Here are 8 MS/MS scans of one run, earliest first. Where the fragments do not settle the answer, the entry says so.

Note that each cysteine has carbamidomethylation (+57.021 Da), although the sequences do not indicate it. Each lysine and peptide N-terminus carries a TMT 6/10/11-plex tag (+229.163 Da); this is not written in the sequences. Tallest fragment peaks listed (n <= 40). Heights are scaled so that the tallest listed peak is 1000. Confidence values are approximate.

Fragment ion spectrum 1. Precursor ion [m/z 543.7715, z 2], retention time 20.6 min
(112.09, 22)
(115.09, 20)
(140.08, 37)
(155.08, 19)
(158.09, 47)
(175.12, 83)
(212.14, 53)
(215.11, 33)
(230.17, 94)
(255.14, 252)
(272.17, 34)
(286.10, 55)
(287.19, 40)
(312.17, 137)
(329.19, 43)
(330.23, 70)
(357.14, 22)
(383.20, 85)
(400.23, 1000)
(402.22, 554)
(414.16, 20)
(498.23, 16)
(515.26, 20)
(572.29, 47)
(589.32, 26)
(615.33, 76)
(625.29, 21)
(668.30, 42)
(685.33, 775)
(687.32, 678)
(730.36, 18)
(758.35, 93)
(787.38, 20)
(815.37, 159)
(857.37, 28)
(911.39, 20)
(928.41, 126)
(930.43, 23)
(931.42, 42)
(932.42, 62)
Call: GDP[Oxidation]GDAGPR
Probability correct: 0.70
Lower-ranked matches: anything else, 0.30
Marked peaks: {"112.09": "imm(R-NH3)", "155.08": "GP internal", "158.09": "y1-NH3", "175.12": "y1", "230.17": "tag ion", "255.14": "y2-NH3", "272.17": "y2", "286.10": "DP[Oxidation]G internal", "287.19": "b1", "312.17": "y3-NH3", "329.19": "y3", "357.14": "P[Oxidation]GDA internal", "383.20": "y4-NH3", "400.23": "y4", "402.22": "b2", "414.16": "P[Oxidation]GDAG internal", "498.23": "y5-NH3", "572.29": "b4", "668.30": "y7-NH3", "685.33": "y7", "687.32": "b5", "730.36": "a6", "758.35": "b6", "787.38": "a7", "815.37": "b7"}

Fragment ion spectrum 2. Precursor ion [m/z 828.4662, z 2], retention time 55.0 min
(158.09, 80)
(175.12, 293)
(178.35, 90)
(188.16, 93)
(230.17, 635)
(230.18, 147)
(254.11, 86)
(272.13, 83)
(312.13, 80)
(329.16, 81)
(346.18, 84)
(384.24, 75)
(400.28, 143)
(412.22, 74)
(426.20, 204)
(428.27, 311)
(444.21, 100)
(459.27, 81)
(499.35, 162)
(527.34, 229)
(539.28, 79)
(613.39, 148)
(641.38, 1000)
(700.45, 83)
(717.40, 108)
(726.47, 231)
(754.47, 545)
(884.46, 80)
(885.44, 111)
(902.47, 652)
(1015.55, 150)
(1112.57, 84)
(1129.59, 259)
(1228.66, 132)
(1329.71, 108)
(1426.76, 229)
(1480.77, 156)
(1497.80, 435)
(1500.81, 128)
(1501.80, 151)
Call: PTVNIPSSATIGNR
Probability correct: 0.99
Marked peaks: {"158.09": "y1-NH3", "175.12": "y1", "230.17": "tag ion", "272.13": "y2-NH3", "329.16": "y3-NH3", "346.18": "y3", "400.28": "a2", "412.22": "NIPS internal", "428.27": "b2", "444.21": "PSSAT internal", "459.27": "y4", "499.35": "a3", "527.34": "b3", "613.39": "a4", "641.38": "b4", "726.47": "a5", "754.47": "b5", "884.46": "y9-H2O", "885.44": "y9-NH3", "902.47": "y9", "1015.55": "y10", "1112.57": "y11-NH3", "1129.59": "y11", "1228.66": "y12", "1329.71": "y13"}

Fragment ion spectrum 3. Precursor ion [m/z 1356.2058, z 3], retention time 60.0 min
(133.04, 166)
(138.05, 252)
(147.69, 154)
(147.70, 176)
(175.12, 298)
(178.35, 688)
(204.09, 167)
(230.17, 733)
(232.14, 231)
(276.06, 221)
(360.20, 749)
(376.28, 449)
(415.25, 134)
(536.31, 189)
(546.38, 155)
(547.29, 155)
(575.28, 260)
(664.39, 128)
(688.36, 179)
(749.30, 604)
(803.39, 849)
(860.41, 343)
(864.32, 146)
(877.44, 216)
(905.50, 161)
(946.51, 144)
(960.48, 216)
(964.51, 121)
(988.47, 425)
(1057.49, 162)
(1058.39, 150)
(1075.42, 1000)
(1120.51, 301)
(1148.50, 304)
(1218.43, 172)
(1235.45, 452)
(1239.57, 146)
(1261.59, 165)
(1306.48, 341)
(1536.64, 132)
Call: GQCLDGQCICDEGFTGEDCSQLACPNDCNDQGR at M+1
Probability correct: 0.98
Marked peaks: {"133.04": "imm(C(cam))", "175.12": "y1", "230.17": "tag ion", "232.14": "y2", "276.06": "CD internal", "360.20": "y3", "415.25": "b2", "547.29": "a3", "575.28": "b3", "688.36": "b4", "749.30": "y6", "803.39": "b5", "860.41": "b6", "864.32": "y7", "960.48": "a7", "988.47": "b7", "1058.39": "y9-NH3", "1075.42": "y9", "1120.51": "a8", "1148.50": "b8", "1218.43": "y10-NH3", "1235.45": "y10", "1261.59": "b9", "1306.48": "y11", "1536.64": "b11"}

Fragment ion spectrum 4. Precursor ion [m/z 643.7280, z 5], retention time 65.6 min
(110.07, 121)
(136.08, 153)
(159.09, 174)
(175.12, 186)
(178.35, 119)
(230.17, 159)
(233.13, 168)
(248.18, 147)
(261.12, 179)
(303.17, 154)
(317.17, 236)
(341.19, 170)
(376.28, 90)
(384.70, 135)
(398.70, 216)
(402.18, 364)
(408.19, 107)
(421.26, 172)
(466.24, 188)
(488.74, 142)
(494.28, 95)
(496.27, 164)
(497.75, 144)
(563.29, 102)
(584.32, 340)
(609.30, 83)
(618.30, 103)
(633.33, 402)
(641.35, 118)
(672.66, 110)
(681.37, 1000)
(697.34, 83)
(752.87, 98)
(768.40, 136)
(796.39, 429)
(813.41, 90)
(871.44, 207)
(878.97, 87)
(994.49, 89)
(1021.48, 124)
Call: HEHYPTPSGWQPPRDPPPNLPYFVR at M+1
Probability correct: 0.80
Lower-ranked matches: HEHYPTPSGWQPPRDPPPN[Deamidated]LPYFVR, 0.05; anything else, 0.15
Deamidation and a 13C precursor both add about 1 Da.
Marked peaks, taking the likeliest candidate: {"110.07": "imm(H)", "136.08": "imm(Y)", "159.09": "imm(W)", "175.12": "y1", "230.17": "tag ion", "233.13": "YP-CO internal", "261.12": "YP internal", "317.17": "b3²⁺", "341.19": "y5²⁺", "398.70": "b4²⁺", "408.19": "PYF internal", "421.26": "y3", "466.24": "PPRD internal", "488.74": "b6-H2O²⁺", "496.27": "b2", "497.75": "b6²⁺", "563.29": "PPRDP internal", "584.32": "y4", "609.30": "b9-H2O²⁺", "618.30": "b9²⁺", "633.33": "b3", "681.37": "y5", "768.40": "a4", "796.39": "b4", "994.49": "b6"}

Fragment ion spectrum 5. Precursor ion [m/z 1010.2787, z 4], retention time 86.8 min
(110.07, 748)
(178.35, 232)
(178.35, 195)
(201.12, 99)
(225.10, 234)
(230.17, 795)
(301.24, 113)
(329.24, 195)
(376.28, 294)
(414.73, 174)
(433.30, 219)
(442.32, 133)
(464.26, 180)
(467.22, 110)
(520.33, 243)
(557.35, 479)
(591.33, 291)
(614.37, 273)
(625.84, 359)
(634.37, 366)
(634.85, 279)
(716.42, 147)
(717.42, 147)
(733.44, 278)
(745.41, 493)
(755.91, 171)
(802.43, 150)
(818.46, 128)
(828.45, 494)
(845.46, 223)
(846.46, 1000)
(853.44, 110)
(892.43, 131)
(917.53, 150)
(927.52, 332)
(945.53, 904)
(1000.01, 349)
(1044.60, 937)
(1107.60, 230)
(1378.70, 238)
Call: VLDGMTVVHSIELQATDGHDRPLTDCTIVNSGK at M+1
Probability correct: 0.98
Marked peaks: {"110.07": "imm(H)", "201.12": "TV internal", "225.10": "HS internal", "230.17": "tag ion", "301.24": "a1", "329.24": "b1", "376.28": "y1", "433.30": "y2", "442.32": "b2", "467.22": "HSIE internal", "520.33": "y3", "557.35": "b3", "591.33": "b9²⁺", "614.37": "b4", "625.84": "b10-H2O²⁺", "634.37": "y4", "634.85": "b10²⁺", "733.44": "y5", "745.41": "b5", "755.91": "b12²⁺", "818.46": "a6", "828.45": "b6-H2O", "845.46": "y13²⁺", "846.46": "b6", "917.53": "a7", "927.52": "b7-H2O", "945.53": "b7", "1000.01": "y16²⁺", "1044.60": "b8", "1107.60": "y8"}

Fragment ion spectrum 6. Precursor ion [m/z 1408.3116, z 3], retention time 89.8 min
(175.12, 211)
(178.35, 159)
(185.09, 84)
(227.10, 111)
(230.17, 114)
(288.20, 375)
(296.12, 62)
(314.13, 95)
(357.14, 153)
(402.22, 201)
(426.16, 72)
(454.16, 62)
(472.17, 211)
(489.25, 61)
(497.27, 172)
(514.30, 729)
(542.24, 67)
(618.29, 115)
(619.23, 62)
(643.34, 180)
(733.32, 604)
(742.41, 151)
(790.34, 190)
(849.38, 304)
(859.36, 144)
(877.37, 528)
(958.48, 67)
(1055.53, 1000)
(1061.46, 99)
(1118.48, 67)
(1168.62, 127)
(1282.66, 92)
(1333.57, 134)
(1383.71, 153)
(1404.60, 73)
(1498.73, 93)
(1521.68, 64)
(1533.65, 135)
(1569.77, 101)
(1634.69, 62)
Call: GDSEDGSPSGTNAETPSGDDFSLSLADTNLPSEVEPELR at M+1
Probability correct: 0.99
Marked peaks: {"175.12": "y1", "185.09": "SP internal", "227.10": "EP internal", "230.17": "tag ion", "288.20": "y2", "296.12": "PSE-H2O internal", "314.13": "PSE internal", "357.14": "DGSP internal", "402.22": "b2", "472.17": "PSGDD internal", "489.25": "b3", "497.27": "y4-NH3", "514.30": "y4", "542.24": "PSEVE internal", "618.29": "b4", "619.23": "PSGDDF internal", "643.34": "y5", "733.32": "b5", "742.41": "y6", "790.34": "b6", "849.38": "a7", "859.36": "b7-H2O", "877.37": "b7", "958.48": "y8", "1055.53": "y9", "1061.46": "b9", "1118.48": "b10", "1168.62": "y10", "1282.66": "y11", "1333.57": "b12", "1383.71": "y12", "1404.60": "b13", "1498.73": "y13", "1533.65": "b14", "1569.77": "y14", "1634.69": "b15"}

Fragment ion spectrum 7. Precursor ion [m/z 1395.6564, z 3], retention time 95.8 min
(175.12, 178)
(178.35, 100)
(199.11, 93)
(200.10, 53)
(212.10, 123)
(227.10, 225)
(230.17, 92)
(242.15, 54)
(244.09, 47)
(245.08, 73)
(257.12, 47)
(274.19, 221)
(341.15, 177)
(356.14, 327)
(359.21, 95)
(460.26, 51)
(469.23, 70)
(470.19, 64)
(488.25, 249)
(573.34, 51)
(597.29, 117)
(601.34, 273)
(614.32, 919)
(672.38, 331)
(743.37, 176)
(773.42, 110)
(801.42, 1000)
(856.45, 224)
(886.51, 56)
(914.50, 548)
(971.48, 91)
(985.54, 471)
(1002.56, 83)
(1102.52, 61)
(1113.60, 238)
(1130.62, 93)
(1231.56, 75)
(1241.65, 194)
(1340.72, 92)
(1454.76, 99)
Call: EELAELAQQVNPEEIQLGEDEDEDEMDLEPNEVR at M+1
Probability correct: 0.85
Lower-ranked matches: anything else, 0.15
Marked peaks: {"175.12": "y1", "199.11": "PE-CO internal", "200.10": "AQ internal", "212.10": "NP internal", "227.10": "PE internal", "230.17": "tag ion", "242.15": "IQ internal", "244.09": "NE internal", "245.08": "ED internal", "257.12": "QQ internal", "274.19": "y2", "341.15": "NPE internal", "356.14": "PEE internal", "359.21": "b1", "460.26": "a2", "469.23": "PEEI internal", "470.19": "NPEE internal", "488.25": "b2", "573.34": "a3", "597.29": "y5-NH3", "601.34": "b3", "614.32": "y5", "672.38": "b4", "743.37": "y6", "773.42": "a5", "801.42": "b5", "856.45": "y7", "886.51": "a6", "914.50": "b6", "971.48": "y8", "985.54": "b7", "1102.52": "y9", "1113.60": "b8", "1231.56": "y10", "1241.65": "b9", "1340.72": "b10", "1454.76": "b11"}

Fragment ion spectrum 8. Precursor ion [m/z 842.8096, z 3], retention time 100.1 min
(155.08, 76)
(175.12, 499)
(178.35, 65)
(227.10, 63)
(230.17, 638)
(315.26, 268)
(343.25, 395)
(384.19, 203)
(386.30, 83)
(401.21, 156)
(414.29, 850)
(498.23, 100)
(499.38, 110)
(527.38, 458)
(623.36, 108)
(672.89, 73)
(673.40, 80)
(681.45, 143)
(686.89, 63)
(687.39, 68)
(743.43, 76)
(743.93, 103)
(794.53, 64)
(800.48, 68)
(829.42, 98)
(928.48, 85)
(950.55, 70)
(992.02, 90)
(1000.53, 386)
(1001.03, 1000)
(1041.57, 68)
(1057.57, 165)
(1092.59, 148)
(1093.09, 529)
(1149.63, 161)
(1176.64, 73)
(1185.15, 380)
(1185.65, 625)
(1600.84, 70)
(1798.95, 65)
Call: no confident match

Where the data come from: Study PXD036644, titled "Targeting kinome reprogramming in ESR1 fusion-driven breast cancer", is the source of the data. The study covers Homo sapiens and Mus musculus. Sample conditions: material: patient-derived xenograft tumor; clinical group: ER-positive breast cancer; fraction: 04. Enzyme used for proteolysis: trypsin. Measured on LTQ Orbitrap (HCD).